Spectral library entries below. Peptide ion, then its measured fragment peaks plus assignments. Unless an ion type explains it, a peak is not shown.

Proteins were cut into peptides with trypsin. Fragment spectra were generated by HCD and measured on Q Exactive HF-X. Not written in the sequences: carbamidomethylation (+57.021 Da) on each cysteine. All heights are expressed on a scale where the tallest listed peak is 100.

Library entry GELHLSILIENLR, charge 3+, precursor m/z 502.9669
102.057	2	E immonium
110.073	7	H immonium
158.095	2	y1-NH3
175.121	14	y1
199.183	12	internal IL-CO
201.126	3	internal LS
215.141	4	internal EL-CO
227.179	3	internal IL
243.137	4	internal EL
244.096	2	internal EN
251.153	6	internal LH
288.207	5	y2
322.694	5	y5^2
357.182	3	internal IEN
364.240	2	internal LHL
385.225	4	y3-NH3
402.252	27	y3
409.226	2	a4
437.221	8	b4
513.284	9	y4-H2O
514.275	4	y4-NH3
522.311	4	a5
531.296	100	y4
550.305	13	b5
609.347	3	a6
619.328	17	b6-H2O
627.358	2	y5-NH3
637.339	21	b6
644.382	73	y5
722.428	6	a7
732.414	32	b7-H2O
750.426	26	b7
757.467	15	y6
835.517	3	a8
845.499	5	b8-H2O
863.511	21	b8
Probability correct: 0.99

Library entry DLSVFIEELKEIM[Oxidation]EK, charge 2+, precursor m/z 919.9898
120.083	70	F immonium
147.115	45	y1
201.126	66	a2
229.121	73	b2
276.160	24	y2
298.145	99	b3-H2O
316.154	77	b3
397.214	100	b4-H2O
415.222	39	b4
423.194	25	y3
562.298	44	b5
639.344	22	y10^2
665.327	25	y5
712.875	34	y11^2
713.378	44	y11^2 M+1
762.411	41	y12^2
793.422	49	y6
805.926	46	y13^2
887.990	94	p-CH4SO^2
906.496	29	y7
910.974	67	p-H2O^2
1164.612	88	y9
1277.679	46	y10
1424.757	74	y11
Probability correct: 0.99

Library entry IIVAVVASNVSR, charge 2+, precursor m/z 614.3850
143.120	14	internal VA-CO
158.095	9	y1-NH3
171.115	18	internal VA
175.121	23	y1
199.183	99	a2
213.163	7	internal IV
227.179	100	b2
262.154	8	y2
270.185	23	internal VAV
284.200	22	internal IVA
326.248	38	b3
361.227	12	y3
383.271	20	internal IVAV
397.287	38	b4
475.270	11	y4
496.355	14	b5
562.301	34	y5
633.341	59	y6
732.410	90	y7
831.478	56	y8
902.518	63	y9
1001.586	76	y10
Probability correct: 0.99